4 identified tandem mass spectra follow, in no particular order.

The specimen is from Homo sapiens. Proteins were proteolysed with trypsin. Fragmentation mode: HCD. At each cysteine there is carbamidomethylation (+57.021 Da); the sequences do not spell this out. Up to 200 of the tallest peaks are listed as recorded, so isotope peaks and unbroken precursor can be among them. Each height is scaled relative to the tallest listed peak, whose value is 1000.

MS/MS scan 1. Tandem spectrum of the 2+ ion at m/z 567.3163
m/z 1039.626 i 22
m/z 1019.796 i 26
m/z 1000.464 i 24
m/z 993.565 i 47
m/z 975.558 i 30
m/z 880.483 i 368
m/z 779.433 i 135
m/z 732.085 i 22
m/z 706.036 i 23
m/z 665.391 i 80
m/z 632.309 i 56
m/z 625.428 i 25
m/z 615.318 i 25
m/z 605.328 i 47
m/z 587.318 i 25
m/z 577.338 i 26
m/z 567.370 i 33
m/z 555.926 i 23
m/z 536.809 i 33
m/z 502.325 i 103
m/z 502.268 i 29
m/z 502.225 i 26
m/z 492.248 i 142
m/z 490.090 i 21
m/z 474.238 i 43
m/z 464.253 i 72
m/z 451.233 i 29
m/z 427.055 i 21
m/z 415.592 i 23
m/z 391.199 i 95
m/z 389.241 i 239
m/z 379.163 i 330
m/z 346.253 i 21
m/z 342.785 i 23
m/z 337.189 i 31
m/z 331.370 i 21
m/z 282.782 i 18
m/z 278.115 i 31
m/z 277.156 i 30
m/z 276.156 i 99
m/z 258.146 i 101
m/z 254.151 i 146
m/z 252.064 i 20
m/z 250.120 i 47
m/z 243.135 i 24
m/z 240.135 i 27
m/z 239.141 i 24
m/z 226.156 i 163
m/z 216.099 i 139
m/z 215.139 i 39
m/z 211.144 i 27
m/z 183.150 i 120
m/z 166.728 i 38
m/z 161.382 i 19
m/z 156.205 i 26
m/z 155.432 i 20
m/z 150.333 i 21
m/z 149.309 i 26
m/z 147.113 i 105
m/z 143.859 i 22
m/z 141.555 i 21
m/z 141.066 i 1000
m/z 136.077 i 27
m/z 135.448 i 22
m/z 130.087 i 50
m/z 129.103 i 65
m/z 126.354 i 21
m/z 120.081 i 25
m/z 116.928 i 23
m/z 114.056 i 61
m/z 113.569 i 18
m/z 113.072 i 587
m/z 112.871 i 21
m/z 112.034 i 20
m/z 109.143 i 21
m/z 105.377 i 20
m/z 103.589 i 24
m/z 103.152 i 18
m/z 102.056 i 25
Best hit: [Carbamyl]-PITNYILEK
Probability correct: 0.99
Mods: carbamylation on the N-terminus | Precursor error: +4.6 ppm | Backbone bonds with an ion: 8 of 8 | Organism: Homo sapiens | Measured neutral mass: 1132.618 Da
Explained peaks:
| m/z | ion |
|---|---|
| 147.11 | y1+ +K |
| 276.16 | y2+ +E |
| 389.24 | y3+ +L |
| 502.33 | y4+ +I |
| 665.39 | y5+ +Y |
| 779.43 | y6+ +N |
| 880.48 | y7+ +T |
| 993.57 | y8+ +I |
| 141.07 | b1+ +[Carbamyl]-P |
| 254.15 | b2+ +I |
| 632.31 | b5+ +TNY |
| 129.10 | y1-H2O+ |
| 130.09 | y1-NH3+ |
| 258.15 | y2-H2O+ |
| 975.56 | y8-H2O+ |
| 337.19 | b3-H2O+ |
| 451.23 | b4-H2O+ |
| 113.07 | a1+ |
| 226.16 | a2+ |
| 215.14 | internal IT |
| 216.10 | internal TN |
| 243.14 | internal LE |
| 250.12 | internal NY-CO |
| 277.16 | internal YI |
| 278.12 | internal NY |
| 379.16 | internal TNY |
| 391.20 | internal NYI |
| 492.25 | internal ITNY |
| 102.06 | E immonium |
| 136.08 | Y immonium |

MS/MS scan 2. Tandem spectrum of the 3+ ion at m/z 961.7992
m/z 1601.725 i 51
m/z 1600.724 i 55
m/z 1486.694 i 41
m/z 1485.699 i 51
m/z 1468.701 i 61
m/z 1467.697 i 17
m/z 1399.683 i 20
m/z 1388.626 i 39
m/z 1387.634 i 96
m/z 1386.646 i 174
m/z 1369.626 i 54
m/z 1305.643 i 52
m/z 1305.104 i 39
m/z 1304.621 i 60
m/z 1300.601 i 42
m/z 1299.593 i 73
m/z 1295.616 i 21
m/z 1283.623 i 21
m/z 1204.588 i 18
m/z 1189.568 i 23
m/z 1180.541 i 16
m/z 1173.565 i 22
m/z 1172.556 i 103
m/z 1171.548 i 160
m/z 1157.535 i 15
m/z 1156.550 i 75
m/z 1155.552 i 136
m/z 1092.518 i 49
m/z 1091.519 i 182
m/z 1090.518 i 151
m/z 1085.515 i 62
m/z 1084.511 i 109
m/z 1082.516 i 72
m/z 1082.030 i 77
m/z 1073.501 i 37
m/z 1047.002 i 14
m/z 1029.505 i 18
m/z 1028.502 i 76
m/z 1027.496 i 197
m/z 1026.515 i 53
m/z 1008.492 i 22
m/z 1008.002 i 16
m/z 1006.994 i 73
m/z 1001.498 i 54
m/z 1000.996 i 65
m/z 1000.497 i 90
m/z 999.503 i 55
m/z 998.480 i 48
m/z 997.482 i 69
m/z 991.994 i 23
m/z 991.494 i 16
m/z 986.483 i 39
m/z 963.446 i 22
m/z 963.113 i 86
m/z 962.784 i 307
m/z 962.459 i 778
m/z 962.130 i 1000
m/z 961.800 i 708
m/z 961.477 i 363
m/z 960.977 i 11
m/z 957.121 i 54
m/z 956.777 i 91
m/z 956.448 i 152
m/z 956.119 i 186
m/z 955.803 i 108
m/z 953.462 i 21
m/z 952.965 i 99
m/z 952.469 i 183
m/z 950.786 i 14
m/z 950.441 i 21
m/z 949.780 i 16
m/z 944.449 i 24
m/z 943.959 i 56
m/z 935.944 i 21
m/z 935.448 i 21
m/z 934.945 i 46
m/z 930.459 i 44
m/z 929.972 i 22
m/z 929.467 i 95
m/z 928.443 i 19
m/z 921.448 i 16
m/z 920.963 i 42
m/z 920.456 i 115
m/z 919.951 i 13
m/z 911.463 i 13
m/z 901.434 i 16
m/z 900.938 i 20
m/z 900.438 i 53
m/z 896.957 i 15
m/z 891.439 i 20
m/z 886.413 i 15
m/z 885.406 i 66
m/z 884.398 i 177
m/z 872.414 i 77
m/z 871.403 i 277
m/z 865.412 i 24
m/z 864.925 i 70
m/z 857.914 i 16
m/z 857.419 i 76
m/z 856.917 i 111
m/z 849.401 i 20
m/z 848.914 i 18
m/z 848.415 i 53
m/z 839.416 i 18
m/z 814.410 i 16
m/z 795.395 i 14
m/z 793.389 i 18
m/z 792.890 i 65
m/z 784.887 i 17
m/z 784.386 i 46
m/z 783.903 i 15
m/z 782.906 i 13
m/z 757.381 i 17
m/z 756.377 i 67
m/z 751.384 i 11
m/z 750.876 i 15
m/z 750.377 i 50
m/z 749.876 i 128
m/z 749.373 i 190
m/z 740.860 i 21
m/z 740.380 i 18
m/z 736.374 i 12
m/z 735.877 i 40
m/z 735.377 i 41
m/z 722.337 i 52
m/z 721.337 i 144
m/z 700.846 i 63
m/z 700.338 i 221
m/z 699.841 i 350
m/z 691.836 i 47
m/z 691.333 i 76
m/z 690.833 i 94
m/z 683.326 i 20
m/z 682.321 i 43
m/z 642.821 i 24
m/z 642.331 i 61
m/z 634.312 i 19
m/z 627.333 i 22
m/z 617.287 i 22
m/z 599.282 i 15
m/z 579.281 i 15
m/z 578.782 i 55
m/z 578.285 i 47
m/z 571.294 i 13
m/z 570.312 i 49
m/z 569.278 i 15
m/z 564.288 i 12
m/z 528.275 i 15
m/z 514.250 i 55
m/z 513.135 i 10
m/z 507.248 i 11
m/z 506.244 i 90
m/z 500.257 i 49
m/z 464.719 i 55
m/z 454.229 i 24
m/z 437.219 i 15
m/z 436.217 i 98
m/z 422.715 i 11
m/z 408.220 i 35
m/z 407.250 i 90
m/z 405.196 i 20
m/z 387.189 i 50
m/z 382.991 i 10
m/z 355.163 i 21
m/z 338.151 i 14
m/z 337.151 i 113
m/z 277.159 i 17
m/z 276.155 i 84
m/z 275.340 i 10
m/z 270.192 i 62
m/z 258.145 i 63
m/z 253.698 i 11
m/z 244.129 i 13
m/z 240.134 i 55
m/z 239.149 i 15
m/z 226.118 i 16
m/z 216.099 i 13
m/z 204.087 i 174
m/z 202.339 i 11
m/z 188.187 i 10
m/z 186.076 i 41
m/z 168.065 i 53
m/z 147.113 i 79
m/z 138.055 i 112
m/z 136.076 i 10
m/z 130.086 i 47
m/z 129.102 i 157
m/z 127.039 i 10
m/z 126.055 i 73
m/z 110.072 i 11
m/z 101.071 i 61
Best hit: RLHYGEN[Deamidated]GVQKDVSQSSIYSQTEEK
Probability correct: 0.99
Mods: deamidation on N7 | Precursor error: +2.6 ppm | Backbone bonds with an ion: 23 of 24 | Organism: Homo sapiens | Measured neutral mass: 2882.376 Da
Explained peaks:
| m/z | ion |
|---|---|
| 147.11 | y1+ +K |
| 276.16 | y2+ +E |
| 405.20 | y3+ +E |
| 506.24 | y4+ +T |
| 634.31 | y5+ +Q |
| 721.34 | y6+ +S |
| 884.40 | y7+ +Y |
| 997.48 | y8+ +I |
| 1084.51 | y9+ +S |
| 1171.55 | y10+ +S |
| 1299.59 | y11+ +Q |
| 1386.65 | y12+ +S |
| 1485.70 | y13+ +V |
| 1600.72 | y14+ +D |
| 864.93 | y15++ +K |
| 1006.99 | y18++ +GVQ |
| 1157.54 | y21++ +GEN[Deamidated] |
| 270.19 | b2+ +RL |
| 407.25 | b3+ +H |
| 570.31 | b4+ +Y |
| 627.33 | b5+ +G |
| 756.38 | b6+ +E |
| 871.40 | b7+ +N[Deamidated] |
| 928.44 | b8+ +G |
| 464.72 | b8++ |
| 1027.50 | b9+ +V |
| 514.25 | b9++ |
| 1155.55 | b10+ +Q |
| 578.29 | b10++ |
| 642.33 | b11++ +K |
| 699.84 | b12++ +D |
| 749.37 | b13++ +V |
| 792.89 | b14++ +S |
| 856.92 | b15++ +Q |
| 900.44 | b16++ +S |
| 943.96 | b17++ +S |
| 1000.50 | b18++ +I |
| 1082.03 | b19++ +Y |
| 1189.57 | b21++ +SQ |
| 1304.62 | b23++ +TE |
| 129.10 | y1-H2O+ |
| 130.09 | y1-NH3+ |
| 258.15 | y2-H2O+ |
| 387.19 | y3-H2O+ |
| 617.29 | y5-NH3+ |
| 1369.63 | y12-NH3+ |
| 1467.70 | y13-H2O+ |
| 1468.70 | y13-NH3+ |
| 919.95 | y16-H2O++ |
| 569.28 | b10-H2O++ |
| 690.83 | b12-H2O++ |
| 740.38 | b13-H2O++ |
| 740.86 | b13-NH3++ |
| 784.39 | b14-NH3++ |
| 848.42 | b15-NH3++ |
| 891.44 | b16-H2O++ |
| 934.95 | b17-H2O++ |
| 991.49 | b18-H2O++ |
| 991.99 | b18-NH3++ |
| 1073.50 | b19-NH3++ |
| 1295.62 | b23-H2O++ |
| 999.50 | a9+ |
| 955.80 | precursor-H2O+++ |
| 956.12 | precursor-NH3+++ |
| 961.80 | precursor+++ |
| 216.10 | internal SQ |
| 244.13 | internal KD |
| 101.07 | Q immonium |
| 110.07 | H immonium |
| 136.08 | Y immonium |
| 277.16 | y2+ M+1 |
| 507.25 | y4+ M+1 |
| 578.78 | b10++ M+1 |
| 579.28 | b10++ M+2 |
| 691.33 | b12-H2O++ M+1 |
| 691.84 | b12-H2O++ M+2 |
| 700.34 | b12++ M+1 |
| 722.34 | y6+ M+1 |
| 749.88 | b13++ M+1 |
| 750.38 | b13++ M+2 |
| 750.88 | b13++ M+3 |
| 757.38 | b6+ M+1 |
| 784.89 | b14-NH3++ M+1 |
| 793.39 | b14++ M+1 |
| 848.91 | b15-NH3++ M+1 |
| 857.42 | b15++ M+1 |
| 857.91 | b15++ M+2 |
| 872.41 | b7+ M+1 |
| 885.41 | y7+ M+1 |
| 886.41 | y7+ M+2 |
| 900.94 | b16++ M+1 |
| 901.43 | b16++ M+2 |
| 935.45 | b17-H2O++ M+1 |
| 935.94 | b17-H2O++ M+2 |
| 956.45 | precursor-NH3+++ M+1 |
| 956.78 | precursor-NH3+++ M+2 |
| 962.13 | precursor+++ M+1 |
| 962.46 | precursor+++ M+2 |
| 998.48 | y8+ M+1 |
| 1001.00 | b18++ M+1 |
| 1001.50 | b18++ M+2 |
| 1028.50 | b9+ M+1 |
| 1029.51 | b9+ M+2 |
| 1085.52 | y9+ M+1 |
| 1156.55 | b10+ M+1 |
| 1172.56 | y10+ M+1 |
| 1173.57 | y10+ M+2 |
| 1300.60 | y11+ M+1 |
| 1486.69 | y13+ M+1 |
| 1601.73 | y14+ M+1 |

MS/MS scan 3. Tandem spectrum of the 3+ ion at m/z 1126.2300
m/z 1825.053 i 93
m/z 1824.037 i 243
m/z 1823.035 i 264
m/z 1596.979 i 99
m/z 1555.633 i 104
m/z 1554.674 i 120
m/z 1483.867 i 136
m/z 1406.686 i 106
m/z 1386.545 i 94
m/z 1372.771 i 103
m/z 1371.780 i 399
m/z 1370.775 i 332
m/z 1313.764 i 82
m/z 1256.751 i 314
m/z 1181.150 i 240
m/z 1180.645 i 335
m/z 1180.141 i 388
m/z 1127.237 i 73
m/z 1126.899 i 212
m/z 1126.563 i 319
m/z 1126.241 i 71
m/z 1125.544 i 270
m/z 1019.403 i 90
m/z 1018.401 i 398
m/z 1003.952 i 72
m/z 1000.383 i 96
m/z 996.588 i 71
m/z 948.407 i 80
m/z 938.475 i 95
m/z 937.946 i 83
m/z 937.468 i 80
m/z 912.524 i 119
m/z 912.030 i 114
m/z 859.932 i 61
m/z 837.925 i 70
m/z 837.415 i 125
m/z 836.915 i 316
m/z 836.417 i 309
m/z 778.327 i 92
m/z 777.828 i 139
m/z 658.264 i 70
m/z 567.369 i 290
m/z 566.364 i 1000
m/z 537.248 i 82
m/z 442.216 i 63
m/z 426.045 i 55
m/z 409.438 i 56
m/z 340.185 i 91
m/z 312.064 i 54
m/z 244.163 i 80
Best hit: [Acetyl]-SCDKTHTCPPCPAPELLGGPSVFLFPPKPK
Probability correct: 0.90
Mods: acetylation on the N-terminus | Precursor error: +6.7 ppm | Backbone bonds with an ion: 9 of 29 | Measured neutral mass: 3375.668 Da
Explained peaks:
| m/z | ion |
|---|---|
| 244.16 | y2+ +PK |
| 566.36 | y5+ +PPK |
| 1256.75 | y11+ |
| 1313.76 | y12+ +G |
| 1370.78 | y13+ +G |
| 1483.87 | y14+ +L |
| 1596.98 | y15+ +L |
| 1823.04 | y17+ +PE |
| 912.03 | y17++ |
| 1386.55 | b11+ |
| 1003.95 | b17++ |
| 340.19 | internal PEL |
| 567.37 | y5+ M+1 |
| 912.52 | y17++ M+1 |
| 1371.78 | y13+ M+1 |
| 1824.04 | y17+ M+1 |
| 1825.05 | y17+ M+2 |

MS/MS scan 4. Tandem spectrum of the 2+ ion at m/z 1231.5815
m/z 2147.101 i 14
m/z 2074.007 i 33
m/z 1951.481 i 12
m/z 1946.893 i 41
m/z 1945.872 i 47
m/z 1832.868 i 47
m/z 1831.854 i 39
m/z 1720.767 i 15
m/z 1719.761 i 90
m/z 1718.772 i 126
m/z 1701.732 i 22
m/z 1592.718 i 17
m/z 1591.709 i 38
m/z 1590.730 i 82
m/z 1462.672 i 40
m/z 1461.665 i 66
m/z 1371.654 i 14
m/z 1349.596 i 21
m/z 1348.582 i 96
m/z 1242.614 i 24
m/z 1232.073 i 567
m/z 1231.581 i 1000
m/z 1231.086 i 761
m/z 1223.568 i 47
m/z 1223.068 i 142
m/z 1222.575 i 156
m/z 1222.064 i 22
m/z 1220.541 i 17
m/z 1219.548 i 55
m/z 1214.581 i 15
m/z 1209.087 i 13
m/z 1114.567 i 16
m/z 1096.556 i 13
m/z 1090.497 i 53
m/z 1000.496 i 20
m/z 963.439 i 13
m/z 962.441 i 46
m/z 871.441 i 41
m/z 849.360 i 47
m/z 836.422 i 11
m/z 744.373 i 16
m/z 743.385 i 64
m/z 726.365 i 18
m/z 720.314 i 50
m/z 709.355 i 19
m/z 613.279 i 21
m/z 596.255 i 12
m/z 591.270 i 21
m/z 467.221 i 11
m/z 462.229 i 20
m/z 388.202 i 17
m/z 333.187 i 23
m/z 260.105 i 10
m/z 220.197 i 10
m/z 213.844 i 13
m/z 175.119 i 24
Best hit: KMQQNIQELEEQLEEEESAR isolated at M+1
Probability correct: 0.90
Mods: none | Backbone bonds with an ion: 16 of 19 | Organism: Homo sapiens | Measured neutral mass: 2461.148 Da (M+1 peak)
Explained peaks:
| m/z | ion |
|---|---|
| 175.12 | y1+ +R |
| 333.19 | y3+ +SA |
| 462.23 | y4+ +E |
| 591.27 | y5+ +E |
| 720.31 | y6+ +E |
| 849.36 | y7+ +E |
| 962.44 | y8+ +L |
| 1090.50 | y9+ +Q |
| 1219.55 | y10+ +E |
| 1348.58 | y11+ +E |
| 1461.67 | y12+ +L |
| 1590.73 | y13+ +E |
| 1718.77 | y14+ +Q |
| 1831.85 | y15+ +I |
| 1945.87 | y16+ +N |
| 388.20 | b3+ +KMQ |
| 743.39 | b6+ +QNI |
| 871.44 | b7+ +Q |
| 1000.50 | b8+ +E |
| 1242.61 | b10+ +LE |
| 1371.65 | b11+ +E |
| 1701.73 | y14-NH3+ |
| 613.28 | b5-NH3+ |
| 726.37 | b6-NH3+ |
| 1096.56 | b9-NH3+ |
| 1222.06 | precursor-H2O++ |
| 1222.58 | precursor-NH3++ |
| 260.11 | internal MQ |
| 963.44 | y8+ M+1 |
| 1220.54 | y10+ M+1 |
| 1223.07 | precursor-NH3++ M+1 |
| 1223.57 | precursor-NH3++ M+2 |
| 1349.60 | y11+ M+1 |
| 1462.67 | y12+ M+1 |
| 1719.76 | y14+ M+1 |
| 1720.77 | y14+ M+2 |
| 1832.87 | y15+ M+1 |